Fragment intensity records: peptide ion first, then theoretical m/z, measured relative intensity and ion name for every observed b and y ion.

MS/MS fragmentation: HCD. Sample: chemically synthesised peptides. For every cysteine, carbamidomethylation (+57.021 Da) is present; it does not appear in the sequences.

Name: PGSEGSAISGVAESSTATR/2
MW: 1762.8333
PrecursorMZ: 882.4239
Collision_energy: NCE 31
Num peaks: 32
155.081 17 b2+
175.119 12 y1+
242.114 20 b3+
276.167 4 y2+
347.204 4 y3+
371.156 30 b4+
428.178 10 b5+
448.251 4 y4+
515.210 10 b6+
535.283 5 y5+
586.247 25 b7+
622.315 19 y6+
625.323 36 y13++
697.350 2 y15++
699.331 25 b8+
751.358 15 y7+
786.363 6 b9+
805.387 3 y17++
822.395 37 y8+
843.384 4 b10+
921.464 9 y9+
942.453 9 b11+
978.485 39 y10+
1013.490 3 b12+
1065.517 100 y11+
1142.532 3 b13+
1178.601 38 y12+
1249.638 23 y13+
1336.670 12 y14+
1393.692 26 y15+
1522.734 4 y16+
1666.788 6 y18+

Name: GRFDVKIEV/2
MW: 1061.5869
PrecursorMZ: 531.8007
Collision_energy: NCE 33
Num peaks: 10
118.086 8 y1+
247.129 28 y2+
352.198 5 b6++
360.213 4 y3+
408.740 37 b7++
473.261 27 b8++
476.225 46 b4+
488.308 3 y4+
575.294 54 b5+
703.389 100 b6+

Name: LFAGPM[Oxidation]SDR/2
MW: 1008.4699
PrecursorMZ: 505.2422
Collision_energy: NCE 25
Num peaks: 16
175.119 2 y1+
261.160 46 b2+
290.146 1 y2+
311.137 11 y5++
332.197 11 b3+
339.647 9 y6++
375.166 41 y7++
377.178 3 y3+
389.218 3 b4+
448.700 17 y8++
524.213 1 y4+
621.266 16 y5+
633.307 1 b6+
678.288 41 y6+
749.325 100 y7+
896.393 9 y8+

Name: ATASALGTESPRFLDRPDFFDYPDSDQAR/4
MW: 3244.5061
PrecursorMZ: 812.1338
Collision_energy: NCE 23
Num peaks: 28
173.092 36 b2+
175.119 2 y1+
244.129 2 b3+
331.161 12 b4+
374.215 7 y3+
394.680 17 y7++
402.198 14 b5+
476.212 3 y8++
489.242 1 y4+
515.282 12 b6+
572.304 2 b7+
576.274 6 y5+
691.301 4 y6+
786.370 5 y19+++
788.353 15 y7+
815.380 7 y20+++
858.395 4 y21+++
864.884 4 y14++
892.077 12 y22+++
911.084 100 y23+++
948.779 62 y24+++
951.417 7 y8+
972.458 38 y25+++
1001.469 57 y26+++
1025.148 68 y27+++
1148.056 5 b21++
1229.587 6 b22++
1360.580 2 y11+

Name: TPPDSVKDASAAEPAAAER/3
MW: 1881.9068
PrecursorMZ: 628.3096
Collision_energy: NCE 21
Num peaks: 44
175.119 1 y1+
199.108 23 b2+
259.140 1 y5++
296.160 1 b3+
304.162 1 y2+
307.666 52 y6++
372.188 3 y7++
375.199 3 y3+
407.706 2 y8++
411.187 1 b4+
443.225 2 y9++
446.236 4 y4+
456.227 2 b9++
486.741 1 y10++
498.219 1 b5+
499.743 3 b10++
517.273 5 y5+
522.259 1 y11++
535.262 12 b11++
570.780 17 b12++
597.288 6 b6+
614.326 100 y6+
635.302 84 b13++
643.820 1 y13++
683.828 3 b14++
719.346 2 b15++
725.383 1 b7+
736.871 2 y15++
743.368 14 y7+
754.865 1 b16++
790.384 1 b17++
794.384 3 y16++
814.405 10 y8+
842.910 71 y17++
854.905 1 b18++
885.442 3 y9+
891.437 1 y18++
911.447 1 b9+
972.474 2 y10+
998.479 2 b10+
1043.512 1 y11+
1069.516 3 b11+
1140.553 4 b12+
1269.596 10 b13+

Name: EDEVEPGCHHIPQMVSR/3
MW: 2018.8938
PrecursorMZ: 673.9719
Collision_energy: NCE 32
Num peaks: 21
175.119 4 y1+
245.077 12 b2+
262.151 1 y2+
359.189 7 y6++
374.119 17 b3+
473.188 4 b4+
484.261 1 y8++
492.260 4 y4+
552.790 4 y9++
620.318 3 y5+
632.806 3 y10++
661.316 6 y11++
709.843 100 y12++
717.371 52 y6+
774.364 10 y13++
823.898 8 y14++
830.455 10 y7+
888.419 6 y15++
945.933 3 y16++
967.514 10 y8+
1104.573 3 y9+

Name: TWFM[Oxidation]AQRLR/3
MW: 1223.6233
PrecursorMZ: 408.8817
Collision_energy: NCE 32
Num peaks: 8
175.119 27 y1+
288.134 19 b2+
288.203 6 y2+
322.204 12 y5++
395.721 12 y6++
469.255 100 y7++
562.295 18 y8++
643.400 5 y5+

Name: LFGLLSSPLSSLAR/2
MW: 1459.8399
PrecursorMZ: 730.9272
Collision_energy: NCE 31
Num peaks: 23
175.119 3 y1+
246.156 2 y2+
261.160 18 b2+
318.181 62 b3+
359.240 1 y3+
372.224 1 y7++
415.740 1 y8++
431.265 22 b4+
446.272 3 y4+
459.256 1 y9++
533.304 4 y5+
544.349 5 b5+
631.381 1 b6+
646.388 2 y6+
674.385 2 y13++
718.413 1 b7+
743.441 49 y7+
830.473 36 y8+
917.505 100 y9+
1030.589 64 y10+
1143.673 5 y11+
1200.695 32 y12+
1347.763 1 y13+

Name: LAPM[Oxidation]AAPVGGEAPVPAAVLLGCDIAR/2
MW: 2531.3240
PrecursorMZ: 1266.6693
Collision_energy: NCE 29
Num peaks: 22
175.119 15 y1+
282.181 6 b3+
359.240 13 y3+
429.217 7 b4+
500.254 32 b5+
571.291 100 b6+
634.298 11 y5+
691.319 37 y6+
767.412 15 b8+
804.403 19 y7+
917.487 25 y8+
981.527 40 y20++
1010.498 14 b11+
1016.556 15 y9+
1081.535 12 b12+
1174.609 84 y24++
1255.683 87 y12+
1451.804 75 y14+
1522.841 31 y15+
1708.905 19 y17+
1765.927 32 y18+
1962.048 58 y20+

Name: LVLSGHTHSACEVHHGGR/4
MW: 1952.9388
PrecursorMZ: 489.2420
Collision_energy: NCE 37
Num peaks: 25
175.119 27 y1+
213.160 40 b2+
213.614 29 y4++
282.143 23 y5++
289.162 55 y3+
331.678 14 y6++
396.199 7 y7++
426.221 100 y4+
476.214 11 y8++
495.557 10 y13+++
511.733 6 y9++
543.575 17 y15+++
555.249 20 y10++
563.280 54 y5+
581.269 14 y16+++
623.778 34 y11++
662.348 15 y6+
674.302 26 y12++
771.342 9 y14++
791.391 17 y7+
814.858 7 y15++
951.421 13 y8+
1022.458 16 y9+
1109.490 25 y10+
1246.549 6 y11+

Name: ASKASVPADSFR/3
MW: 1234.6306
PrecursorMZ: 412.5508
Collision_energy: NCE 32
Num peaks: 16
159.076 4 b2+
175.119 17 y1+
205.113 1 y3++
287.171 6 b3+
321.184 2 b7++
322.187 8 y2+
346.672 63 y6++
358.208 6 b4+
409.219 66 y3+
445.241 15 b5+
524.246 85 y4+
544.309 32 b6+
595.283 100 y5+
692.336 48 y6+
878.437 1 y8+
949.474 1 y9+

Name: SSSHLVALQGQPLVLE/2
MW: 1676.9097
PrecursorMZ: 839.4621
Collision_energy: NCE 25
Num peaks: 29
148.060 7 y1+
261.145 51 y2+
360.213 12 y3+
399.162 3 b4+
462.251 7 b9++
473.297 1 y4+
490.762 3 b10++
512.246 11 b5+
554.791 33 b11++
570.350 86 y5+
603.317 45 b12++
611.315 29 b6+
659.859 66 b13++
682.352 23 b7+
698.408 2 y6+
709.394 64 b14++
752.430 1 y14++
755.430 3 y7+
765.936 14 b15++
795.436 28 b8+
883.488 5 y8+
923.495 24 b9+
980.516 8 b10+
996.572 3 y9+
1067.609 3 y10+
1108.575 100 b11+
1205.627 1 b12+
1318.711 16 b13+
1417.780 21 b14+